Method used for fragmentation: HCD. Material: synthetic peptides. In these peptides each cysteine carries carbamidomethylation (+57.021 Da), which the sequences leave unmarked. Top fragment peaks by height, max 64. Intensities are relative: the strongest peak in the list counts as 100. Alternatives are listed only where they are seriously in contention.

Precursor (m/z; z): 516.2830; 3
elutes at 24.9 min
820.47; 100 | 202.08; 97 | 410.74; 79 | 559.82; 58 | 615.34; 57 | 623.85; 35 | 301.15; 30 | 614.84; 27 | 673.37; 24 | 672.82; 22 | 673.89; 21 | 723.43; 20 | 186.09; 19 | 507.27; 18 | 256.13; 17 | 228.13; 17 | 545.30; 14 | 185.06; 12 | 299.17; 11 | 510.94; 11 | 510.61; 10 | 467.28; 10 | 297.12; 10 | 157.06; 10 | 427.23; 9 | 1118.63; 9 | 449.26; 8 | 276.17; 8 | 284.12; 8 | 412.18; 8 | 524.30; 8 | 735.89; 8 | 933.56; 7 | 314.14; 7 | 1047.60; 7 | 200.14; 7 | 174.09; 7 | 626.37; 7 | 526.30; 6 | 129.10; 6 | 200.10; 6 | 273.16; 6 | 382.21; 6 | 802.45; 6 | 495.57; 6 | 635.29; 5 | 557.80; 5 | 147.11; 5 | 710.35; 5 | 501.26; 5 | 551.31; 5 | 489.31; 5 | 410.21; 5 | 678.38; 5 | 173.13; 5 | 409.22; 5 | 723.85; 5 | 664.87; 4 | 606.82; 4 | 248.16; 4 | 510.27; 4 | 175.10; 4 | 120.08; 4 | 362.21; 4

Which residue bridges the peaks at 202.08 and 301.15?
The spacing of 99.07 matches valine (V), whose residue mass is 99.07.

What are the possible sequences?
SNVQANLPPHIQTK
Certainty: confident

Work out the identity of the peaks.
y1-H2O 129.10
y1 147.11
a2 174.09
b2-NH3 185.06
int. AN 186.09
int. QA 200.10
int. VQ-CO 200.14
b2 202.08
int. VQ 228.13
y2 248.16
a3 273.16
b3-NH3 284.12
int. VQA 299.17
b3 301.15
int. QAN 314.14
y6 2+ 362.21
y7 2+ 410.74
b4-NH3 412.18
int. QANL 427.23
y12 3+ 449.26
y8 2+ 467.28
y4 489.31
p-NH3 3+ 510.61
p-NH3 3+ 13C 510.94
y9 2+ 524.30
y10-NH3 2+ 551.31
y10 2+ 559.82
y11-H2O 2+ 614.84
y11-NH3 2+ 615.34
y11 2+ 623.85
y12-NH3 2+ 664.87
b7-NH3 710.35
y7 820.47
y8 933.56
y9 1047.60
y10 1118.63